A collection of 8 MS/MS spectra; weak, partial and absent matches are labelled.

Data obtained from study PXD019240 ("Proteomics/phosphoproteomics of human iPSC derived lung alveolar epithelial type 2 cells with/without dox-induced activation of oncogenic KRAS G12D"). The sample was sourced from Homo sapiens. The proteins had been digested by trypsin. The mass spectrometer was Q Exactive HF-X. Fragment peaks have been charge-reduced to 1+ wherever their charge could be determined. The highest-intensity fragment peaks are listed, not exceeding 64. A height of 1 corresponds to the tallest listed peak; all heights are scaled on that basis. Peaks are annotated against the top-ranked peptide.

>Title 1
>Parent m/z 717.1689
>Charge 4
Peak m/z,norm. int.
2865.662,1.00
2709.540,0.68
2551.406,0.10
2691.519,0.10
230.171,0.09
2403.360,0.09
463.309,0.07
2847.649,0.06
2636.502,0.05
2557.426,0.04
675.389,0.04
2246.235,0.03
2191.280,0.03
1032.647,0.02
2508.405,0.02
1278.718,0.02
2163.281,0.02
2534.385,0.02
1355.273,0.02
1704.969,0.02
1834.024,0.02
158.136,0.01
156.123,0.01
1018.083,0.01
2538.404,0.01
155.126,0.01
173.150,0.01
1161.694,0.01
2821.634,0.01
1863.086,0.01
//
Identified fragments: 463.309 [y2 +SK(tmt)], 675.389 [y4 +PD], 1032.647 [y5 +K(tmt)], 1161.694 [y6 +E], 1863.086 [y10], 1704.969 [b9], 1834.024 [b10 +E], 2191.280 [b11 +K(tmt)], 2403.360 [b13 +PD], 2163.281 [a11], 2865.662 [p], 230.171 [whole tag]
Proposed sequence: (tmt)-AK(tmt)SEENTK(tmt)EEK(tmt)PDSK(tmt)
ID confidence: 0.90
PTMs: a TMT 6/10/11-plex tag on the N-terminus, a TMT 6/10/11-plex tag on K2, a TMT 6/10/11-plex tag on K8, a TMT 6/10/11-plex tag on K11 and a TMT 6/10/11-plex tag on K15 | Elemental formula: C110[13C]20H218N25[15N]5O40 | Precursor error: -0.2 ppm

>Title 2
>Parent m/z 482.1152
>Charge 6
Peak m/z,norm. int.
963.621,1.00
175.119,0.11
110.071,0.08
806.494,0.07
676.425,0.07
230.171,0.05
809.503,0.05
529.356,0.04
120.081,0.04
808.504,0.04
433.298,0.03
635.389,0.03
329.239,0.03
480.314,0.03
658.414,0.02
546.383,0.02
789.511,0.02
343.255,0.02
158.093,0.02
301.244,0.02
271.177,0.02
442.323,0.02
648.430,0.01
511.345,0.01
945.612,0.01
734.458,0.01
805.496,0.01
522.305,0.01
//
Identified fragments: 433.298 [y2 +GK(tmt)], 546.383 [y3 +L], 343.255 [b1 +(tmt)-L], 480.314 [b2 +H], 529.356 [y3-NH3], 110.071 [imm(H)], 120.081 [imm(F)], 230.171 [whole tag]
Proposed sequence: (tmt)-LHIFSGAHGPEK(tmt)DFPLHLGK(tmt)
ID confidence: 0.60

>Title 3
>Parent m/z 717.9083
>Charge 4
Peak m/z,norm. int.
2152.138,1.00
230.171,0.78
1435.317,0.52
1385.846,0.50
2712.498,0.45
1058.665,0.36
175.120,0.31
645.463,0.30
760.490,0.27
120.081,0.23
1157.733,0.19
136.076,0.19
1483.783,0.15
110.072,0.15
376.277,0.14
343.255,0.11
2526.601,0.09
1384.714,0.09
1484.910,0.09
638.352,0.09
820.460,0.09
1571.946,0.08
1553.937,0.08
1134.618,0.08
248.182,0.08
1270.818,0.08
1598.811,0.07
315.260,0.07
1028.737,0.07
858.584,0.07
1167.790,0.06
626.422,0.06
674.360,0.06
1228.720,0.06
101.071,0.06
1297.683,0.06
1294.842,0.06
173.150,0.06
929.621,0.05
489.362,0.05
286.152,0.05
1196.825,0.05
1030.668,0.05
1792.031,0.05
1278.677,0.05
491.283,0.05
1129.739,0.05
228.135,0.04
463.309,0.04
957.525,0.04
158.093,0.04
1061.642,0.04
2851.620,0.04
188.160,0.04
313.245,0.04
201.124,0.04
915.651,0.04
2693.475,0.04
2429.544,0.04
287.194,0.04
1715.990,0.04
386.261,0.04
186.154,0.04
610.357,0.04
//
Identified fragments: 175.120 [y1 +R], 645.463 [y3 +LK(tmt)], 760.490 [y4 +D], 1134.618 [y8], 1297.683 [y9 +Y], 1384.714 [y10 +S], 1483.783 [y11 +V], 1598.811 [y12 +D], 287.194 [b1 +(tmt)-G], 858.584 [b4 +TLK(tmt)], 929.621 [b5 +A], 1058.665 [b6 +E], 1157.733 [b7 +V], 1270.818 [b8 +I], 1385.846 [b9 +D], 1484.910 [b10 +V], 1571.946 [b11 +S], 1792.031 [b13 +YG], 158.093 [y1-NH3], 1553.937 [b11-H2O], 1030.668 [a6], 1129.739 [a7], 136.076 [imm(Y)], 230.171 [whole tag]
Proposed sequence: (tmt)-GTLK(tmt)AEVIDVSYGMADDLK(tmt)R
ID confidence: 0.99
PTMs: a TMT 6/10/11-plex tag on the N-terminus, a TMT 6/10/11-plex tag on K4 and a TMT 6/10/11-plex tag on K19 | Elemental formula: C118[13C]12H217N28[15N]3O38S | Precursor error: +0.2 ppm

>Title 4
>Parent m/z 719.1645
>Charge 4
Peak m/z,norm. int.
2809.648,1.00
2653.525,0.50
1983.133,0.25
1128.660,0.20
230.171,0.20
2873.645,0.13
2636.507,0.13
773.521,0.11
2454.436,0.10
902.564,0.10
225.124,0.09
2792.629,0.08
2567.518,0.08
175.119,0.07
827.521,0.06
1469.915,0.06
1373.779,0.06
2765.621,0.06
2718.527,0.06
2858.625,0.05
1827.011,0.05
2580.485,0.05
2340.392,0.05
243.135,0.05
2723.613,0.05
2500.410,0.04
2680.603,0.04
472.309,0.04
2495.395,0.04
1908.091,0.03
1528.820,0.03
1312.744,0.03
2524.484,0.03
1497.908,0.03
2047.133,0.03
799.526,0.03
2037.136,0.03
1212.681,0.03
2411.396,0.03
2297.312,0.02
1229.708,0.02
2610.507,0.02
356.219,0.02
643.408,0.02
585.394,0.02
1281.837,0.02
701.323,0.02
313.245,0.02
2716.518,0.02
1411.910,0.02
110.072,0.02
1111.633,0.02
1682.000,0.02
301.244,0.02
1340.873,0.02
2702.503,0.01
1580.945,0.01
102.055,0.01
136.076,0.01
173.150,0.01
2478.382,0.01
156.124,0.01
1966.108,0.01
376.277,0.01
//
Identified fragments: 175.119 [y1 +R], 773.521 [y4 +LQK(tmt)], 902.564 [y5 +E], 1128.660 [y7 +PE], 1229.708 [y8 +T], 2047.133 [y13], 243.135 [b2 +(ac)-SL], 356.219 [b3 +L], 827.521 [b5 +NK(tmt)], 1281.837 [b7 +PK(tmt)], 1497.908 [b9 +SE], 643.408 [y3-NH3], 1111.633 [y7-NH3], 1212.681 [y8-NH3], 1312.744 [y9-CH4SO], 1528.820 [y11-CH4SO], 1983.133 [y13-CH4SO], 2340.392 [y14-CH4SO], 2454.436 [y15-CH4SO], 2500.410 [y15-H2O], 2567.518 [y16-CH4SO], 2680.603 [y17-CH4SO], 225.124 [b2-H2O], 1580.945 [b10-CH4SO], 1682.000 [b11-CH4SO], 1908.091 [b13-CH4SO], 2037.136 [b14-CH4SO], 102.055 [a1], 799.526 [a5], 1469.915 [a9], 2873.645 [p], 585.394 [LNK(tmt) internal], 230.171 [whole tag]
Proposed sequence: (ac)-SLLNK(tmt)PK(tmt)SEM(ox)TPEELQK(tmt)R
ID confidence: 0.99
PTMs: acetylation on the N-terminus, a TMT 6/10/11-plex tag on K5, a TMT 6/10/11-plex tag on K7, oxidation on M10 and a TMT 6/10/11-plex tag on K17 | Elemental formula: C117[13C]12H220N29[15N]3O38S | Precursor error: -0.4 ppm

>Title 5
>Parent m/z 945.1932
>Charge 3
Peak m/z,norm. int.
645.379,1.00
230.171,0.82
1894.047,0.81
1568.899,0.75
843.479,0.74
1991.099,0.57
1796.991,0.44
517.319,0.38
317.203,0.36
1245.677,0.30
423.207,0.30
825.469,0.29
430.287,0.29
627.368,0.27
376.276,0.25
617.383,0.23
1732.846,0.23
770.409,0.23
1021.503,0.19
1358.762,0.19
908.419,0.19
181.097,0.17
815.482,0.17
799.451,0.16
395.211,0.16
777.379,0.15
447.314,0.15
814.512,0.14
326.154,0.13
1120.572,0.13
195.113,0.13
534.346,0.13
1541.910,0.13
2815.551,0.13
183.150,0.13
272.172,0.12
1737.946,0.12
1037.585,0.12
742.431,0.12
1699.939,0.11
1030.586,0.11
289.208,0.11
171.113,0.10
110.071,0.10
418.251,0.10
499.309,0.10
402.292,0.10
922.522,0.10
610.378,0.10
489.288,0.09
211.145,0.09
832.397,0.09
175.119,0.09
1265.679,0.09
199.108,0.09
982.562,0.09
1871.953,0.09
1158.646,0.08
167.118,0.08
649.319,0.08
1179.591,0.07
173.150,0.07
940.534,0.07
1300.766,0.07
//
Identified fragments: 175.119 [y1 +R], 272.172 [y2 +P], 814.512 [y5 +AK(tmt)N], 1030.586 [y7 +SE], 1158.646 [y8 +Q], 1245.677 [y9 +S], 1358.762 [y10 +L], 1568.899 [y12 +PI], 1699.939 [y13 +M], 1796.991 [y14 +P], 1894.047 [y15 +P], 1991.099 [y16 +P], 317.203 [b1 +(tmt)-S], 430.287 [b2 +L], 517.319 [b3 +S], 645.379 [b4 +Q], 742.431 [b5 +P], 843.479 [b6 +T], 940.534 [b7 +P], 1037.585 [b8 +P], 1265.679 [b10 +PM], 499.309 [b3-H2O], 627.368 [b4-H2O], 825.469 [b6-H2O], 922.522 [b7-H2O], 289.208 [a1], 402.292 [a2], 617.383 [a4], 815.482 [a6], 167.118 [PP-CO internal], 171.113 [PT-CO internal], 181.097 [PT-H2O internal], 183.150 [PI-CO internal], 195.113 [PP internal], 199.108 [PT internal], 211.145 [PI internal], 326.154 [PPM internal], 423.207 [PPPM internal], 230.171 [whole tag]
Proposed sequence: (tmt)-SLSQPTPPPMPILSQSEAK(tmt)NPR
ID confidence: 0.99
PTMs: a TMT 6/10/11-plex tag on the N-terminus and a TMT 6/10/11-plex tag on K19 | Elemental formula: C119[13C]8H211N31[15N]2O37S | Precursor error: +0.2 ppm

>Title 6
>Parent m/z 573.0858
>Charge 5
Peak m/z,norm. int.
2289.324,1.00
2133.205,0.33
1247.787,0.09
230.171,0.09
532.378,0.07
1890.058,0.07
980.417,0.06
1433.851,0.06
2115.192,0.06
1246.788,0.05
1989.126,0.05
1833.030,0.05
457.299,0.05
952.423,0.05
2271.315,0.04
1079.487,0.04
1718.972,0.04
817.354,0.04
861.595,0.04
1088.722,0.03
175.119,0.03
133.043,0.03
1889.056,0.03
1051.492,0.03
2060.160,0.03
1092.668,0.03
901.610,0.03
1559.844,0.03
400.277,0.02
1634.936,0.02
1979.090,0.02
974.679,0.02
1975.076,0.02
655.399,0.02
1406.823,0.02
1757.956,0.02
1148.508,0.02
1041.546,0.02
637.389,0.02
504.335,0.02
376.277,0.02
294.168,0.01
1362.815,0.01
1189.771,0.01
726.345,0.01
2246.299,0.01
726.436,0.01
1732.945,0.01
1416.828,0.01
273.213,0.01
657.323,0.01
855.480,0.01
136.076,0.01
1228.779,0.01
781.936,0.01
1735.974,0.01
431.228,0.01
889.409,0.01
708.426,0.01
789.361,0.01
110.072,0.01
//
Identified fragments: 376.277 [y1 +K(tmt)], 532.378 [y2 +R], 855.480 [y4 +YC(cam)], 1041.546 [y5 +W], 457.299 [b2 +(tmt)-NI], 1051.492 [y14-H2O 2+], 110.072 [imm(H)], 133.043 [imm(C(cam))], 136.076 [imm(Y)], 230.171 [whole tag]
Proposed sequence: (tmt)-NISTPYSC(cam)AMHLSEWYC(cam)RK(tmt)
ID confidence: 0.90
PTMs: a TMT 6/10/11-plex tag on the N-terminus, carbamidomethylation on C8, carbamidomethylation on C17 and a TMT 6/10/11-plex tag on K19 | Elemental formula: C120[13C]8H195N31[15N]2O35S3 | Precursor error: +2.2 ppm

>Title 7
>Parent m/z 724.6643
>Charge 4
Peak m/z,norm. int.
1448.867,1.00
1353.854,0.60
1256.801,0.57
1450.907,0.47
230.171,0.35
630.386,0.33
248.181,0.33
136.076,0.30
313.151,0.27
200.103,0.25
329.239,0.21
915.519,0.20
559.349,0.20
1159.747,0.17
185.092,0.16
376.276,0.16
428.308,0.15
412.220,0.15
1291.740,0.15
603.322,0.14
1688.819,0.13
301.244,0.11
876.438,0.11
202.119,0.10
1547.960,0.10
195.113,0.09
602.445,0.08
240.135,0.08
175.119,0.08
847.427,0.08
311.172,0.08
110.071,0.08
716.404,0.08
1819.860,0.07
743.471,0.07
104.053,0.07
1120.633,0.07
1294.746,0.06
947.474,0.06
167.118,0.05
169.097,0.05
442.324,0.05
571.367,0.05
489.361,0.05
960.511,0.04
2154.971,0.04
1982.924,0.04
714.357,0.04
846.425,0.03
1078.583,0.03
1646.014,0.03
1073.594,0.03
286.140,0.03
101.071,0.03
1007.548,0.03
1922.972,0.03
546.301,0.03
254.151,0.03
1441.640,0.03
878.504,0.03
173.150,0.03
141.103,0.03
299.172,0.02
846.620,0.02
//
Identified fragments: 376.276 [y1 +K(tmt)], 846.620 [y3 +LK(tmt)], 1159.747 [y6 +PSE], 1256.801 [y7 +P], 1353.854 [y8 +P], 1450.907 [y9 +P], 1547.960 [y10 +P], 185.092 [b2 +(ac)-AA], 313.151 [b3 +Q], 412.220 [b4 +V], 571.367 [y6-H2O 2+], 240.135 [APA internal], 299.172 [AQV internal], 311.172 [APAA internal], 101.071 [imm(Q)], 230.171 [whole tag]
Proposed sequence: (ac)-AAQVAPAAASSLGNPPPPPPSELK(tmt)K(tmt)
ID confidence: 0.90
PTMs: acetylation on the N-terminus, a TMT 6/10/11-plex tag on K24 and a TMT 6/10/11-plex tag on K25 | Elemental formula: C125[13C]8H217N31[15N]2O38 | Precursor error: +0.3 ppm

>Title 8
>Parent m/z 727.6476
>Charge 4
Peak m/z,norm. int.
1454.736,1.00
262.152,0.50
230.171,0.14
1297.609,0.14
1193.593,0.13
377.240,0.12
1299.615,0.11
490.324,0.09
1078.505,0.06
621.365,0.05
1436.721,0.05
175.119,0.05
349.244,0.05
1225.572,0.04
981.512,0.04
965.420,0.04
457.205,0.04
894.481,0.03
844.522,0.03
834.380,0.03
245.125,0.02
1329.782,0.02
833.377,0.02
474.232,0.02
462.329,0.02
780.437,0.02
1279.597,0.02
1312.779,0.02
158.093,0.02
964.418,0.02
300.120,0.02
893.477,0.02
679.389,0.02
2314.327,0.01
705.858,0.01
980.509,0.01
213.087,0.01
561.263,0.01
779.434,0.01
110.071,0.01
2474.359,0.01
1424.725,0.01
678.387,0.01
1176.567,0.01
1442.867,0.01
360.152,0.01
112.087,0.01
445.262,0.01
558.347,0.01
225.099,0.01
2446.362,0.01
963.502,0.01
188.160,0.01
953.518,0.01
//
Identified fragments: 445.262 [b2 +(tmt)-NT], 558.347 [b3 +L], 1329.782 [b8], 1442.867 [b9 +I], 2314.327 [b14], 2474.359 [b15 +C(cam)], 2446.362 [a15], 230.171 [whole tag]
Proposed sequence: (tmt)-NTLPSK(tmt)ETIQQEK(tmt)EC(cam)VQTS
ID confidence: 0.90
PTMs: a TMT 6/10/11-plex tag on the N-terminus, a TMT 6/10/11-plex tag on K6, a TMT 6/10/11-plex tag on K13 and carbamidomethylation on C15 | Elemental formula: C115[13C]12H214N29[15N]3O42S | Precursor error: -0.5 ppm